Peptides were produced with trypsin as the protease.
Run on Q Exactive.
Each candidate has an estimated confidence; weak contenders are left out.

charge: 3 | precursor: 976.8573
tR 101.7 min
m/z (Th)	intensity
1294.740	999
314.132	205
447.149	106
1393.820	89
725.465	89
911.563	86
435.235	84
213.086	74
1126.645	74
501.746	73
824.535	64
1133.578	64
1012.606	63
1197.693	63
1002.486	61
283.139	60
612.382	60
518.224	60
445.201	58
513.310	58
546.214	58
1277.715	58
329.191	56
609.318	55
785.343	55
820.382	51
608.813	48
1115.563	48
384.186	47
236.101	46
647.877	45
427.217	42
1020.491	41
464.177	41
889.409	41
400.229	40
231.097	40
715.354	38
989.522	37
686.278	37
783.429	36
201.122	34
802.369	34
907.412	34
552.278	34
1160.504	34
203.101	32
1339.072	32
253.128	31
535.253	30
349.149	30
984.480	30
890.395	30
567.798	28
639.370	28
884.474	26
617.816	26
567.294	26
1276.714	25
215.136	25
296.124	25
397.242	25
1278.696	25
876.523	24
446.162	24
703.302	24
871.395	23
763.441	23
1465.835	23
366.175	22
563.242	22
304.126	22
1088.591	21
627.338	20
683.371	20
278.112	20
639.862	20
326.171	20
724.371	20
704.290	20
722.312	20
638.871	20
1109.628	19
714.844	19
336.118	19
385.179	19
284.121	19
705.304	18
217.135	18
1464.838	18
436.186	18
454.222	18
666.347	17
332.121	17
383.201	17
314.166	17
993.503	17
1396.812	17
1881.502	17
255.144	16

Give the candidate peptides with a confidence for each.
{"QGYDVGTVSLLTETAVPANTSVLVLAGPR": 0.99}

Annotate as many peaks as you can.
TV internal = 201.12, TE-CO internal = 203.10, TE-H2O internal = 213.09, LT internal = 215.14, TE internal = 231.10, y2-NH3 = 255.14, PAN internal = 283.14, y3 = 329.19, b3-NH3 = 332.12, GYD internal = 336.12, b3 = 349.15, y4-NH3 = 383.20, PANT internal = 384.19, y4 = 400.23, b4-H2O = 446.16, b4-NH3 = 447.15, b4 = 464.18, y5 = 513.31, a5 = 535.25, b5-NH3 = 546.21, b5 = 563.24, y6 = 612.38, y13-H2O^2 = 638.87, y13-NH3^2 = 639.37, y13^2 = 647.88, b7-H2O = 703.30, b7-NH3 = 704.29, y7 = 725.47, b8-H2O = 802.37, b8 = 820.38, y8 = 824.54, b9-H2O = 889.41, b9-NH3 = 890.40, b9 = 907.41, y9 = 911.56, b10-H2O = 1002.49, y10 = 1012.61, b10 = 1020.49, y11-NH3 = 1109.63, b11-H2O = 1115.56, y11 = 1126.65, b11 = 1133.58, y12 = 1197.69, y13-H2O = 1276.71, y13-NH3 = 1277.72, y13 = 1294.74, y14 = 1393.82, y15 = 1464.84, y15+i = 1465.84